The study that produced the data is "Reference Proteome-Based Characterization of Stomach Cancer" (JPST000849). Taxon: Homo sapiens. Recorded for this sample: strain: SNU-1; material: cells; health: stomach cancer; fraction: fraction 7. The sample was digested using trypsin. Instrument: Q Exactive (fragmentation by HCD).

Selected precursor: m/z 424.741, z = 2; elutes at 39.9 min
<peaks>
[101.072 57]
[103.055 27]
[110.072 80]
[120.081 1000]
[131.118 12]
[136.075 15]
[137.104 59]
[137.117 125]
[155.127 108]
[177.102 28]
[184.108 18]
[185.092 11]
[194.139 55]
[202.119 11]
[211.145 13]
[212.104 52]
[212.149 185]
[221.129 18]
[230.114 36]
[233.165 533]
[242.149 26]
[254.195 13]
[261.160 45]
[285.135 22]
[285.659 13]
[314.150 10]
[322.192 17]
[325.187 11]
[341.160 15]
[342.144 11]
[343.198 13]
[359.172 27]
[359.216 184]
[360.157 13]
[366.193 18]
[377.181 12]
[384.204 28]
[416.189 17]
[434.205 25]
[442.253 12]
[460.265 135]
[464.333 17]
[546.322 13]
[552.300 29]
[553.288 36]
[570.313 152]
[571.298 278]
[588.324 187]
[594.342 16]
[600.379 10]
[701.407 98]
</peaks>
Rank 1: FIQTFGK(+8.01)
Match confidence: secure
Close rivals: none in contention
Chemical formula: C35[13C]6H61N7[15N]2O10
Calculated monoisotopic mass: 847.4683 Da
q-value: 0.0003
Protein: DNA-dependent protein kinase catalytic subunit (PRKDC, P78527)
Protein positions: 3632-3638
Organism: Homo sapiens
Peak labels: imm Q (101.072), imm F (120.081), y1-H2O (137.117), y1 (155.127), y2-H2O (194.139), internal QT-CO (202.119), internal QT-H2O (212.104), y2 (212.149), internal QT (230.114), a2 (233.165), internal IQ (242.149), b2 (261.160), y5-H2O++ (285.659), internal IQT-H2O (325.187), internal IQT (343.198), internal QTF-H2O (359.172), y3 (359.216), internal QTF (377.181), internal QTFG (434.205), y4-H2O (442.253), y4 (460.265), y5-H2O (570.313), y5-NH3 (571.298), y5 (588.324), y6 (701.407)